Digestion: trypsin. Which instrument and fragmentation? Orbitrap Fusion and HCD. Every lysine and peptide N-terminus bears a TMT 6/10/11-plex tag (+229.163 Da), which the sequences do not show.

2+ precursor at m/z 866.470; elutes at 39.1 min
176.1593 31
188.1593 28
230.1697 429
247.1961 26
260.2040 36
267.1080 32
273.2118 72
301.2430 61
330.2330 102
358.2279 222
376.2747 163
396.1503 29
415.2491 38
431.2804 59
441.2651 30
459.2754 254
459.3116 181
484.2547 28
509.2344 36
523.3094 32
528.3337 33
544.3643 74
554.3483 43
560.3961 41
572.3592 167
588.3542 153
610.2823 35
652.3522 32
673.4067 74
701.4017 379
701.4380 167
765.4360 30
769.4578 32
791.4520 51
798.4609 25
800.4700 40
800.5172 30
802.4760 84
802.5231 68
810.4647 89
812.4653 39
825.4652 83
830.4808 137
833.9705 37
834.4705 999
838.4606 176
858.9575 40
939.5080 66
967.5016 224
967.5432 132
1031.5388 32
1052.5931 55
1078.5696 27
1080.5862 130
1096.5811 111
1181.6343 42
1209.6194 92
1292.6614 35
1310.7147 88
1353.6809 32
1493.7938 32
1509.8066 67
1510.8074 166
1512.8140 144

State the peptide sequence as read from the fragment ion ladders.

Precursor (2+) at m/z 866.470: neutral mass 1730.925 Da.

y series | from C-terminus | start H2O + H+ (19.018):
y1 376.2747: +357.2569 = K(+229.16)
y2 523.3094: +147.0347 = M(+15.99)
y3 652.3522: +129.0428 = E
y4 765.4360: +113.0838 = L/I
y6 1031.5388: +266.1028 = a gap (could be E + H, in either order)
Interval from the last y ion to the full peptide (MH+): 700.39 = residues not identified by this step

b ladder as read from the N-terminus, with a proton (1.007) as the base:
b1 358.2279: +357.2206 = Q with the terminal +229.16
b2 459.2754: +101.0475 = T
b3 572.3592: +113.0838 = L/I
b4 701.4017: +129.0425 = E
b5 838.4606: +137.0589 = H
b6 967.5016: +129.0410 = E
b7 1080.5862: +113.0846 = L/I
b8 1209.6194: +129.0332 = E
MH+ minus water minus the last b ion: 504.30 = a gap (could be K(+229.16) + M(+15.99), in either order)

For the matched peptide, QTIEHEIEM[+15.9949]K, the calculated mass is 1730.928 Da. These steps cannot tell L from I.

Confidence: firm, 99%
Fragment ions: tag ion (230.17), a1 (330.23), b1 (358.23), y1 (376.27), internal-EHE (396.15), a2 (431.28), b2-18 (441.27), b2 (459.28), y2-64 (459.31), b6(2+) (484.25), internal-IEHE (509.23), y2 (523.31), a3 (544.36), b3-18 (554.35), b3 (572.36), y3-64 (588.35), y3 (652.35), a4 (673.41), b4 (701.40), y4-64 (701.44), y4 (765.44), a5 (810.46), y5-64 (830.48), precursor-64(2+) (834.47), b5 (838.46), a6 (939.51), b6 (967.50), y6-64 (967.54), y6 (1031.54), a7 (1052.59), b7 (1080.59), y7-64 (1096.58), a8 (1181.63), b8 (1209.62), b9-64 (1292.66), y9-64 (1310.71)